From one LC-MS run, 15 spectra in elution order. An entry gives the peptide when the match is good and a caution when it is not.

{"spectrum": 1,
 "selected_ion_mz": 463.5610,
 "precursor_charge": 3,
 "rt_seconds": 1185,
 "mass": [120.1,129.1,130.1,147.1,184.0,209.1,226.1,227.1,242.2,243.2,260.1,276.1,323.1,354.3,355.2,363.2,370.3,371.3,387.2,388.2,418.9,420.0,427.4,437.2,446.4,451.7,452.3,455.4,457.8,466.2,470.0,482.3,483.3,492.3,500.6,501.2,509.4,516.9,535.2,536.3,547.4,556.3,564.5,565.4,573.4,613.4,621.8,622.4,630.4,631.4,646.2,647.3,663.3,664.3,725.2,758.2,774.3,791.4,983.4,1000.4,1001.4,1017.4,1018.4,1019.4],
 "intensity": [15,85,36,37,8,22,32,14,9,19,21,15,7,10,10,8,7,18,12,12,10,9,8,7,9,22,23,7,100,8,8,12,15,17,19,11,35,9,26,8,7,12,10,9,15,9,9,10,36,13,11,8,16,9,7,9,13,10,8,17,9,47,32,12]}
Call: unassigned

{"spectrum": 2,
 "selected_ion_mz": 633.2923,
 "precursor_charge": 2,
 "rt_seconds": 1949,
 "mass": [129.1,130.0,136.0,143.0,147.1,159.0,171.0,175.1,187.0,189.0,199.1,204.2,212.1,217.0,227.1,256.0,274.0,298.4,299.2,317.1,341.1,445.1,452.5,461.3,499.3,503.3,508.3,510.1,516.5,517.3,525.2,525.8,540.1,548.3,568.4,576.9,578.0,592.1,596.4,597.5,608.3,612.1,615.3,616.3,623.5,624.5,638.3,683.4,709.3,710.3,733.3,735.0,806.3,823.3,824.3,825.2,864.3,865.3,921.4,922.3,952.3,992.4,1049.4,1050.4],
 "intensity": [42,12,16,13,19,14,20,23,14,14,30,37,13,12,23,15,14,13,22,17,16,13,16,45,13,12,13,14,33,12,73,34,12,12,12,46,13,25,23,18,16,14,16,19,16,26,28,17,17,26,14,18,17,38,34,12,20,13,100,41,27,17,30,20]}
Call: ESGAPNSLD[+57.0215]YR (confidence 65%) or other (confidence 35%)
Interpreted peaks: 175.1 (y1); 510.1 (y3); 710.3 (y5); 824.3 (y6); 921.4 (y7); 461.3 (y7^2+); 992.4 (y8); 1049.4 (y9); 525.2 (y9^2+); 217.0 (b2); 274.0 (b3); 806.3 (y6-H2O); 199.1 (b2-H2O); 256.0 (b3-H2O); 189.0 (a2); 317.1 (a4); 624.5 (p-H2O^2+); 136.0 (immonium Y); 825.2 (y6 isotope); 922.3 (y7 isotope); 1050.4 (y9 isotope)

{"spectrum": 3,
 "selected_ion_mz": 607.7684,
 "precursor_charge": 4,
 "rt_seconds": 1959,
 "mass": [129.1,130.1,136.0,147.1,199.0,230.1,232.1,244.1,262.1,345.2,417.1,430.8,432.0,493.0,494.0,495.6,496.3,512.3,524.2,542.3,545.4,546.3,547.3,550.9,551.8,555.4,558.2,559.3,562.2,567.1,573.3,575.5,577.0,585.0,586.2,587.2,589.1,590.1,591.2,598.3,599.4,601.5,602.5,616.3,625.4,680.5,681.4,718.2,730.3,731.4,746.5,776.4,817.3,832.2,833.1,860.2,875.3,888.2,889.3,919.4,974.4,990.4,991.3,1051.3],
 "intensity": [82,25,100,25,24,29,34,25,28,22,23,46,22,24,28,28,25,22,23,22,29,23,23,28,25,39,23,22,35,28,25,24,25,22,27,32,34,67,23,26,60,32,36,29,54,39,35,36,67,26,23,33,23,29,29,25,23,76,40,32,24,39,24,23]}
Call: TQH[+57.0215]EDGYYQC[+57.0215]VASNGVGKDDK (confidence 35%) or TQHED[+57.0215]GYYQC[+57.0215]VASNGVGKDDK (confidence 25%) or TQHE[+57.0215]DGYYQC[+57.0215]VASNGVGKDDK (confidence 15%) or other (confidence 25%)
Interpreted peaks (best match): 147.1 (y1); 262.1 (y2); 562.2 (y5); 718.2 (y7); 919.4 (y9); 990.4 (y10); 495.6 (y10^2+); 545.4 (y11^2+); 625.4 (y12^2+); 776.4 (y20^3+); 230.1 (b2); 888.2 (b7); 1051.3 (b8); 590.1 (b9^2+); 244.1 (y2-H2O); 875.3 (b15-H2O^2+); 860.2 (a7); 417.1 (y12^3+ or y8^2+); 136.0 (immonium Y); 889.3 (b7 isotope); 991.3 (y10 isotope)

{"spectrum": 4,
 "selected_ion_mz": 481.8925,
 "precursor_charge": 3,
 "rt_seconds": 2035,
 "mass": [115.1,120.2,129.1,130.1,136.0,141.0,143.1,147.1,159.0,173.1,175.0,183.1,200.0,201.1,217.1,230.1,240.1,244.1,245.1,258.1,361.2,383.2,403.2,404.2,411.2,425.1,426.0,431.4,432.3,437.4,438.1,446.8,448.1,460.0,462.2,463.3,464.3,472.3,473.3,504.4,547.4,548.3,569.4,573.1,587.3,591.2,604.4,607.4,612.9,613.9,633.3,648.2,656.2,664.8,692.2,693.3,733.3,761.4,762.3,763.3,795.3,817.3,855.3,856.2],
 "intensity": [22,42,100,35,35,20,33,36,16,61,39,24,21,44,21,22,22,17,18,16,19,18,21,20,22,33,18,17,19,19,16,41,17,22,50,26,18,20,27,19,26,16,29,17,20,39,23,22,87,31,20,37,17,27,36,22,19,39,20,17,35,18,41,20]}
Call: GGDTEKYTETWR as its M+1 isotope (confidence 99%)
Molecular formula: C62H91N17O23; Theoretical neutral mass: 1441.6474 Da; Backbone bonds with an ion: 9 of 11; Order not fixed by the main ion series: T4-E5
Interpreted peaks: 175.0 (y1); 361.2 (y2); 462.2 (y3); 591.2 (y4); 692.2 (y5); 855.3 (y6); 607.4 (y9^2+); 664.8 (y10^2+); 115.1 (b2); 230.1 (b3); 460.0 (b5); 573.1 (y4-H2O); 136.0 (immonium Y); 159.0 (immonium W); 856.2 (y6 isotope)

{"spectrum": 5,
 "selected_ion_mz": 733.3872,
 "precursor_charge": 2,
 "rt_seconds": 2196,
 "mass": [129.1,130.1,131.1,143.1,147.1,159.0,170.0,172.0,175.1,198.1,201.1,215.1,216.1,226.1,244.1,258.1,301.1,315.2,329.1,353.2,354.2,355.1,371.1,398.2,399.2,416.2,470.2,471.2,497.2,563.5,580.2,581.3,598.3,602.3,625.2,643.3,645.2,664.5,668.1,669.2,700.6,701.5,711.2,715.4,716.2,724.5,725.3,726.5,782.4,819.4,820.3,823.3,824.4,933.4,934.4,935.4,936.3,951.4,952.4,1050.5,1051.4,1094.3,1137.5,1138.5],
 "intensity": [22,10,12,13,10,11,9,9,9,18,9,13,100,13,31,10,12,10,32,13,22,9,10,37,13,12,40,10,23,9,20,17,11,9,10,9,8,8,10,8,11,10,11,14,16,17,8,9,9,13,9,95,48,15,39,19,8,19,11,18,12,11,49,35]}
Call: [+57.0215]-TGISVQPQQPEPK (confidence 85%) or other (confidence 15%)
Molecular formula: C63H104N18O22; Theoretical neutral mass: 1464.7573 Da; Backbone bonds with an ion: 10 of 12; Protein's organism: Exaiptasia diaphana; Order not fixed by the main ion series: P7-Q8, P10-E11
Interpreted peaks: 147.1 (y1); 244.1 (y2); 470.2 (y4); 598.3 (y5); 823.3 (y7); 951.4 (y8); 1050.5 (y9); 1137.5 (y10); 159.0 (b1); 216.1 (b2); 329.1 (b3); 416.2 (b4); 643.3 (b6); 129.1 (y1-H2O); 226.1 (y2-H2O); 580.2 (y5-H2O); 933.4 (y8-H2O); 934.4 (y8-NH3); 198.1 (b2-H2O); 398.2 (b4-H2O); 497.2 (b5-H2O); 625.2 (b6-H2O); 301.1 (a3); 724.5 (p-H2O^2+); 399.2 (b4-H2O isotope); 471.2 (y4 isotope); 824.4 (y7 isotope); 935.4 (y8-NH3 isotope); 952.4 (y8 isotope); 1051.4 (y9 isotope); 1138.5 (y10 isotope)

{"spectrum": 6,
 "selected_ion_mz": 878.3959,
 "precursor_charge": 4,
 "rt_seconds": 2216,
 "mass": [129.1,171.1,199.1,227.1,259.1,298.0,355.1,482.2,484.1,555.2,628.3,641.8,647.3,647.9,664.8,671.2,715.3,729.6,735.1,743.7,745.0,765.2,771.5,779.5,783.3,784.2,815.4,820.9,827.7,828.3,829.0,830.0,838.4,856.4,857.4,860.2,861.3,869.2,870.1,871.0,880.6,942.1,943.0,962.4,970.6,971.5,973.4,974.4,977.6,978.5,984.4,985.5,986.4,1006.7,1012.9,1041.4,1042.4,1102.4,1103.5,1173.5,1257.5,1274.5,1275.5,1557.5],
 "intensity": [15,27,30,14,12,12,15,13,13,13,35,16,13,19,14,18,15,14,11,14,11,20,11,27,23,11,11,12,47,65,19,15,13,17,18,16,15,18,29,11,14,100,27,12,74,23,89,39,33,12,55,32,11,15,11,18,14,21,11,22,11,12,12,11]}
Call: E[+57.0215]GEEEKPAEATEEAAPEQEAASGEPPKEEEGAK (confidence 15%) or EGE[+57.0215]EEKPAEATEEAAPEQEAASGEPPKEEEGAK (confidence 10%) or EGEE[+57.0215]EKPAEATEEAAPEQEAASGEPPKEEEGAK (confidence 5%) or other (confidence 70%)
Interpreted peaks (best match): 984.4 (y9); 1257.5 (y12); 664.8 (y13^2+); 765.2 (y15^2+); 829.0 (y16^2+); 942.1 (y18^2+); 628.3 (y18^3+); 977.6 (y19^2+); 1012.9 (y20^2+); 856.4 (b7); 743.7 (b13^2+); 1557.5 (b14); 779.5 (b14^2+); 129.1 (y1-H2O); 355.1 (b3-H2O); 484.1 (b4-H2O); 838.4 (b7-H2O); 985.5 (y9 isotope)

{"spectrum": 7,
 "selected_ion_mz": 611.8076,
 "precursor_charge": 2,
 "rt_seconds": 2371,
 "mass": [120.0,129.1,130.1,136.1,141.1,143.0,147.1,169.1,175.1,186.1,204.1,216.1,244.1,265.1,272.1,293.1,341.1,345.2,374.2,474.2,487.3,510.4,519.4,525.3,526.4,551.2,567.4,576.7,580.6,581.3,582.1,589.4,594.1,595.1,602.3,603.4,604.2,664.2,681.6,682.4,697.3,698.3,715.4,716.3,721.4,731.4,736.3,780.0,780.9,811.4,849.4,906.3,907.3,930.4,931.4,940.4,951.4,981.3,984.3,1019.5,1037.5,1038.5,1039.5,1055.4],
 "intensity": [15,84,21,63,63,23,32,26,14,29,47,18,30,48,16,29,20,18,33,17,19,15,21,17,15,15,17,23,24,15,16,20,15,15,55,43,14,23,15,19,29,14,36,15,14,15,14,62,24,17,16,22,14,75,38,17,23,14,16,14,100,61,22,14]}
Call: YESQIQE[+57.0215]LR (confidence 60%) or other (confidence 40%)
Interpreted peaks: 175.1 (y1); 474.2 (y3); 602.3 (y4); 715.4 (y5); 930.4 (y7); 293.1 (b2); 731.4 (b6-H2O); 265.1 (a2); 716.3 (y5 isotope); 931.4 (y7 isotope)

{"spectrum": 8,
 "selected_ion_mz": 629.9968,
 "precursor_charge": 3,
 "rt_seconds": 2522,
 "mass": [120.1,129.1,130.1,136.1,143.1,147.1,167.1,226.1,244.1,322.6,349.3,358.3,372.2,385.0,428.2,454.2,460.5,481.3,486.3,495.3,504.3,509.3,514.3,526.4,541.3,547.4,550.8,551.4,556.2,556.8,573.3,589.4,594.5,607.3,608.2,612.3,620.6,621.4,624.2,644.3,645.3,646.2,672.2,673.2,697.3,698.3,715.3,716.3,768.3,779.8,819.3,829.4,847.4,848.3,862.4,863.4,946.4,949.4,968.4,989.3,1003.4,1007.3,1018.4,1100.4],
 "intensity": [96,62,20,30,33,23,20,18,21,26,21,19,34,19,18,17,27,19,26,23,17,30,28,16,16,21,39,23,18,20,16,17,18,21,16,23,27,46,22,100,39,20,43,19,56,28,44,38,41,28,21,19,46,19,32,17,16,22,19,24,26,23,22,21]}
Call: H[+57.0215]GTGVYFTSIAPNKNPK (confidence 65%) or other (confidence 35%)
Interpreted peaks: 147.1 (y1); 244.1 (y2); 358.3 (y3); 486.3 (y4); 697.3 (y6); 349.3 (y6^2+); 968.4 (y9); 847.4 (y16^2+); 509.3 (b5); 672.2 (b6); 504.3 (b9^2+); 129.1 (y1-H2O); 226.1 (y2-H2O); 526.4 (y10-H2O^2+); 495.3 (b9-H2O^2+); 862.4 (b16-H2O^2+); 167.1 (a1); 481.3 (a5); 768.3 (y7 or y14^2+); 819.3 (b7 or y15^2+); 624.2 (p-H2O^3+); 120.1 (immonium F); 136.1 (immonium Y); 673.2 (b6 isotope); 698.3 (y6 isotope)

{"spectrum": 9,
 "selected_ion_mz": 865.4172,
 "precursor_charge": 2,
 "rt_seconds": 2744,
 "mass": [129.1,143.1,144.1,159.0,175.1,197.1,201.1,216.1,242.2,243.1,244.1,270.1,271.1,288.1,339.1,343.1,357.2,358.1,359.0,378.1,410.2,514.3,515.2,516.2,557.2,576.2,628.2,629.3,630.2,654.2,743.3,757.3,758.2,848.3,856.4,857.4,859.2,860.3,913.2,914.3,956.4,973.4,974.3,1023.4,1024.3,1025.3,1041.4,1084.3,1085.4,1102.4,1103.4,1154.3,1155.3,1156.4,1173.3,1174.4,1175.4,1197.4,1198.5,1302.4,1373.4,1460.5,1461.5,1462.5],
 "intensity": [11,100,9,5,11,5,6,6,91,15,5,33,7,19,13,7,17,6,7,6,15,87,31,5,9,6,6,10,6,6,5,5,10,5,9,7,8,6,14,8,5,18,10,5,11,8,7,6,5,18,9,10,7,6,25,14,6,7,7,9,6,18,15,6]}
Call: [+57.0215]-IVSAEAENTEDPELR (confidence 65%) or other (confidence 35%)
Interpreted peaks: 175.1 (y1); 288.1 (y2); 514.3 (y4); 629.3 (y5); 758.2 (y6); 859.2 (y7); 973.4 (y8); 1102.4 (y9); 1173.3 (y10); 1302.4 (y11); 1373.4 (y12); 1460.5 (y13); 270.1 (b2); 357.2 (b3); 557.2 (b5); 628.2 (b6); 757.3 (b7); 956.4 (y8-NH3); 339.1 (b3-H2O); 410.2 (b4-H2O); 1198.5 (b11-H2O); 143.1 (a1); 242.2 (a2); 856.4 (p-H2O^2+); 358.1 (b3 isotope); 515.2 (y4 isotope); 860.3 (y7 isotope); 974.3 (y8 isotope); 1103.4 (y9 isotope); 1174.4 (y10 isotope); 1461.5 (y13 isotope)

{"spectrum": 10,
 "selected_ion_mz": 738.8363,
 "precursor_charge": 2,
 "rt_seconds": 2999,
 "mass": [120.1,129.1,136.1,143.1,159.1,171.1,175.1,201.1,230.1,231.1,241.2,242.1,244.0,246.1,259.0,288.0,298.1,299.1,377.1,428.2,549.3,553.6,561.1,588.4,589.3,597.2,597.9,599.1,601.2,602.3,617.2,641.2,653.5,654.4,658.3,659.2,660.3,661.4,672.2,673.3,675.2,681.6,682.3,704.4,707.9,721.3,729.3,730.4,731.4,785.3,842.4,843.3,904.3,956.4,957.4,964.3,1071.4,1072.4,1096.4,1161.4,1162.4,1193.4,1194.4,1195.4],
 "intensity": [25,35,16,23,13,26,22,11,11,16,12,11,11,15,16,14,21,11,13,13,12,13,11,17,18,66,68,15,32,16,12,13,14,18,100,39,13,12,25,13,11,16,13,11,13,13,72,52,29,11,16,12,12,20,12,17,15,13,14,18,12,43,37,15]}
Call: EEFDNLAPEE[+57.0215]AR (confidence 40%) or EEFDNLAPE[+57.0215]EAR (confidence 35%) or other (confidence 25%)
Interpreted peaks (best match): 175.1 (y1); 246.1 (y2); 561.1 (y4); 658.3 (y5); 729.3 (y6); 842.4 (y7); 956.4 (y8); 1071.4 (y9); 259.0 (b2); 641.2 (y5-NH3); 617.2 (b5-H2O); 231.1 (a2); 120.1 (immonium F); 659.2 (y5 isotope); 957.4 (y8 isotope); 1072.4 (y9 isotope)

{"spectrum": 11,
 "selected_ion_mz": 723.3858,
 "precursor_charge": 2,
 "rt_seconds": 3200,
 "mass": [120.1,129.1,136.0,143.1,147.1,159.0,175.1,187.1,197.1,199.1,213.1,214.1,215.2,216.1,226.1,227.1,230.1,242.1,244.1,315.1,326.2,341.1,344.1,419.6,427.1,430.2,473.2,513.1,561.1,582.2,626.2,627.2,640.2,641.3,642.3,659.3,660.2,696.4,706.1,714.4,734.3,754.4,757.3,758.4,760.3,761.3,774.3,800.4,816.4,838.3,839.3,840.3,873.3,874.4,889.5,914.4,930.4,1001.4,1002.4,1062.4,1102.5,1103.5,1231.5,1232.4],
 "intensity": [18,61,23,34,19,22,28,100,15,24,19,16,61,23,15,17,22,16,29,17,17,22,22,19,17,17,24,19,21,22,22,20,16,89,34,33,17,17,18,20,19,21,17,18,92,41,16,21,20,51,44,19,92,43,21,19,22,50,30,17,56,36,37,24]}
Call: TLETQLTE[+57.0215]ANIR (confidence 90%)
Molecular formula: C60H104N18O23; Theoretical neutral mass: 1444.7522 Da; Backbone bonds with an ion: 8 of 11; Protein's organism: Exaiptasia diaphana; Order not fixed by the main ion series: T1-L2, A9-I11
Interpreted peaks: 175.1 (y1); 473.2 (y4); 659.3 (y5); 760.3 (y6); 873.3 (y7); 1001.4 (y8); 1102.5 (y9); 1231.5 (y10); 215.2 (b2); 344.1 (b3); 197.1 (b2-H2O); 326.2 (b3-H2O); 427.1 (b4-H2O); 187.1 (a2); 714.4 (p-H2O^2+); 660.2 (y5 isotope); 761.3 (y6 isotope); 874.4 (y7 isotope); 1002.4 (y8 isotope); 1103.5 (y9 isotope); 1232.4 (y10 isotope)

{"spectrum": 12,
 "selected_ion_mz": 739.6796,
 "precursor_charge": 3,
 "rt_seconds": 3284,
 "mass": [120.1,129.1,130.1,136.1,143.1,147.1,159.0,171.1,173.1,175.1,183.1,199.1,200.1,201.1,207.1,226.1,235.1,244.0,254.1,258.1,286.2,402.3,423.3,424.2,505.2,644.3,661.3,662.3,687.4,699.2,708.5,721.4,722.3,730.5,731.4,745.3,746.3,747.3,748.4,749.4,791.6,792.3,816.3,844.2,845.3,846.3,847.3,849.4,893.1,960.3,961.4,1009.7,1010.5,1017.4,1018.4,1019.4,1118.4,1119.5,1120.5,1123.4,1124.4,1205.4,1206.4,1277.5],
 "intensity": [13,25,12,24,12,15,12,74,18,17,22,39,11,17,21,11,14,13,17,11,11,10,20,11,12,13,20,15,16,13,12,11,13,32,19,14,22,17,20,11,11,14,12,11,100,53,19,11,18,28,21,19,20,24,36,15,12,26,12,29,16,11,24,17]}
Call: VVSFSDSN[+0.9840]GTVYDPSGVDKDK (confidence 90%)
Molecular formula: C95H145N23O38; Theoretical neutral mass: 2216.0121 Da; Backbone bonds with an ion: 12 of 20; Protein's organism: Exaiptasia diaphana; Order not fixed by the main ion series: N8-V11, P14-S15, G16-V17, D18-D20
Interpreted peaks: 147.1 (y1); 505.2 (y4); 661.3 (y6); 845.3 (y8); 423.3 (y8^2+); 960.3 (y9); 1123.4 (y10); 792.3 (y15^2+); 849.4 (y16^2+); 893.1 (y17^2+); 199.1 (b2); 286.2 (b3); 722.3 (b7); 129.1 (y1-H2O); 244.0 (y2-H2O); 171.1 (a2); 258.1 (a3); 748.4 (y7 or y14^2+); 120.1 (immonium F); 136.1 (immonium Y); 846.3 (y8 isotope); 961.4 (y9 isotope); 1124.4 (y10 isotope)

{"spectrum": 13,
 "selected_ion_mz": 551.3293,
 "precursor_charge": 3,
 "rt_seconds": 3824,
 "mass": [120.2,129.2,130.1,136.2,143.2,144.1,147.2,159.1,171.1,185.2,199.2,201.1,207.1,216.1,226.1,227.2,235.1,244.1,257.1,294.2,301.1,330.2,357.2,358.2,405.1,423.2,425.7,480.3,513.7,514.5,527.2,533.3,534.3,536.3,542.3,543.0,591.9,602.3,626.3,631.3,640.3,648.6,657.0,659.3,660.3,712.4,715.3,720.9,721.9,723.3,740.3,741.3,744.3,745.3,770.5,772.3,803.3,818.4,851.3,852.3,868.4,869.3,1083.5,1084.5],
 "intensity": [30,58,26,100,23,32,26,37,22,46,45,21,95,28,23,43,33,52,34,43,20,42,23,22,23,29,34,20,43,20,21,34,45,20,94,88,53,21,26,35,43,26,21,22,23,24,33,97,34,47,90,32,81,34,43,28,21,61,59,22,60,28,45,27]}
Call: none found

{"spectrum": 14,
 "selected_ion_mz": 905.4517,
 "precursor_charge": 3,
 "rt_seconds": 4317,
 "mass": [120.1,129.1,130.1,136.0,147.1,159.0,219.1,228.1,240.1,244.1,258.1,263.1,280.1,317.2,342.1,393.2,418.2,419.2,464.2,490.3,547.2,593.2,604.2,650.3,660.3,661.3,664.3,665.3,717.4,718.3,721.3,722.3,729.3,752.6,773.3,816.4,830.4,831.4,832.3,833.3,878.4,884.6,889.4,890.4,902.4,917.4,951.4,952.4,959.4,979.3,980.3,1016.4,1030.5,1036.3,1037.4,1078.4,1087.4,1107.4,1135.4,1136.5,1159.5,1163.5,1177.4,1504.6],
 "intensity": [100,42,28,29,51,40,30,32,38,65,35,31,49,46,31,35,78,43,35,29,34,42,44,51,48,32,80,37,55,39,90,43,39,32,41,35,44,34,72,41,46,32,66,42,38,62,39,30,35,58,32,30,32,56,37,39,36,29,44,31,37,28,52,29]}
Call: AAIHAEAPAFVD[+57.0215]M[+15.9949]GTEQEILETGIK (confidence 35%) or AAIHAEAPAFVDM[+15.9949]GTE[+57.0215]QEILETGIK (confidence 15%) or AAIHAE[+57.0215]APAFVDM[+15.9949]GTEQEILETGIK (confidence 5%) or AAIHAEAPAFVDM[+15.9949]GTEQEILE[+57.0215]TGIK (confidence 5%) or other (confidence 40%)
Interpreted peaks (best match): 147.1 (y1); 317.2 (y3); 418.2 (y4); 547.2 (y5); 660.3 (y6); 773.3 (y7); 902.4 (y8); 1030.5 (y9); 1159.5 (y10); 393.2 (b4); 464.2 (b5); 593.2 (b6); 664.3 (b7); 832.3 (b9); 979.3 (b10); 490.3 (b10^2+); 1078.4 (b11); 228.1 (a3); 120.1 (immonium F); 665.3 (b7 isotope); 833.3 (b9 isotope); 980.3 (b10 isotope)

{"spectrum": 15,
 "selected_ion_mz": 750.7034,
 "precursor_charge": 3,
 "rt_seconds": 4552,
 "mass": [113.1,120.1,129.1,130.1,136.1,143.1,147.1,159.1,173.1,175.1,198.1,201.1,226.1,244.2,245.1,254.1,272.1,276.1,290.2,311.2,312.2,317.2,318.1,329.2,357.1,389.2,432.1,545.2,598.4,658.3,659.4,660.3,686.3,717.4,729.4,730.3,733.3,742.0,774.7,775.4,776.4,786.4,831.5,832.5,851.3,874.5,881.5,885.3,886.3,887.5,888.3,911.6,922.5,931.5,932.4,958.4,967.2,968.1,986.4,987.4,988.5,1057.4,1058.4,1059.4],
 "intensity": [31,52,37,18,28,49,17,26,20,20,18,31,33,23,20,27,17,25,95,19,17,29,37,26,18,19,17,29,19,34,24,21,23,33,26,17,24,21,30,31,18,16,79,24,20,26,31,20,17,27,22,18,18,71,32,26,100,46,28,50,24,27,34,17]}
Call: [+57.0215]-M[+15.9949]IASLLDDTDDSNKLLDAAR (confidence 55%) or other (confidence 45%)
Interpreted peaks: 175.1 (y1); 317.2 (y3); 159.1 (y3^2+); 432.1 (y4); 545.2 (y5); 658.3 (y6); 786.4 (y7); 987.4 (y9); 717.4 (y13^2+); 774.7 (y14^2+); 831.5 (y15^2+); 931.5 (y17^2+); 967.2 (y18^2+); 318.1 (b2); 389.2 (b3); 733.3 (b13^2+); 922.5 (y17-H2O^2+); 290.2 (a2); 988.5 (y9 isotope)

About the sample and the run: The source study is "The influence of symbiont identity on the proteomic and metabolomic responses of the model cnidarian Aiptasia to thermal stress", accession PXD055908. The specimen is from Exaiptasia diaphana. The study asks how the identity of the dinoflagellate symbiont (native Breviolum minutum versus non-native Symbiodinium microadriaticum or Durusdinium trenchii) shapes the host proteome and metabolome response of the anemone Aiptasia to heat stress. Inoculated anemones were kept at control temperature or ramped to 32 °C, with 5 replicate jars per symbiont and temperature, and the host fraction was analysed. Host fraction separated from symbionts by centrifugation, freeze-dried; proteins from metabolite-extraction pellet by filter-aided prep (SDC, reduction, alkylation, trypsin), C18 desalting; nanoLC C18 gradient, Orbitrap Fusion Lumos DDA top-20 HCD, ion-trap MS2. Recorded for this sample: material: host tissue fraction (symbionts removed). Enzyme used for proteolysis: trypsin. Precursors were fragmented using HCD; instrument: Orbitrap Fusion Lumos. Fragment m/z values are accurate only to about 0.5.